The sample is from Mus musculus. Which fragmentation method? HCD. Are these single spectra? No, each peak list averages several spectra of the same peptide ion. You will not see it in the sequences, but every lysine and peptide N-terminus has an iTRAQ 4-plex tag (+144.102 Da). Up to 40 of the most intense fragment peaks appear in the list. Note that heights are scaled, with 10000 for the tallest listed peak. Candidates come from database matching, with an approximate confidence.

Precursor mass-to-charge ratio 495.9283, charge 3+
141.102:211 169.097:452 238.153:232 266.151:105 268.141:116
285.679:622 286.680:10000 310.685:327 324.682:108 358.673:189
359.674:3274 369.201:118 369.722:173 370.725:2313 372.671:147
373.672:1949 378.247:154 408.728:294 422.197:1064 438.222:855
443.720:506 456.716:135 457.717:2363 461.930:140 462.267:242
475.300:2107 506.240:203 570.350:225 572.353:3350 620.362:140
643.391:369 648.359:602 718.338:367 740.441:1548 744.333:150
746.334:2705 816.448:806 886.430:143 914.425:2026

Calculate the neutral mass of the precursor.
(m/z − 1.00728) × 3 = 1484.763 Da.

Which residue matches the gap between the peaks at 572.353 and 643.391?
The distance between the peaks is 71.038, which fits the residue mass of alanine (A), 71.037.

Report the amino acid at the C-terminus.
That is lysine (K).

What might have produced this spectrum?
SHS[Phospho]PLPAPPSK (secure)

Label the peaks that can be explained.
- 286.680: y4 2+
- 572.353: y4
- 746.334: b5
- 457.717: b7 2+
- 370.725: y6 2+
- 475.300: y3
- 914.425: b7
- 373.672: b5 2+
- 740.441: y6
- 422.197: b6 2+
- 438.222: b3-H3PO4
- 816.448: b7-H3PO4
- 648.359: b5-H3PO4
- 169.097: int. PA
- 643.391: y5
- 718.338: a5
- 408.728: b7-H3PO4 2+
- 238.153: y3 2+
- 141.102: int. PA-CO
- 506.240: b8 2+
- 378.247: y2
- 886.430: a7
- 369.201: b2
- 268.141: b4-H3PO4 2+
- 324.682: b5-H3PO4 2+
- 266.151: int. PAP

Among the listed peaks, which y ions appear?
y2, y3, y4, y5 and y6.

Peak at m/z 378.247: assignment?
m/z 378.247 is y2: the last 2 residues (SK), charge 1+.

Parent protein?
Serine/arginine-rich splicing factor 6 (Srsf6, Q3TWW8), residues 301 to 311.

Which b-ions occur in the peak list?
b2, b5, b6, b7 and b8.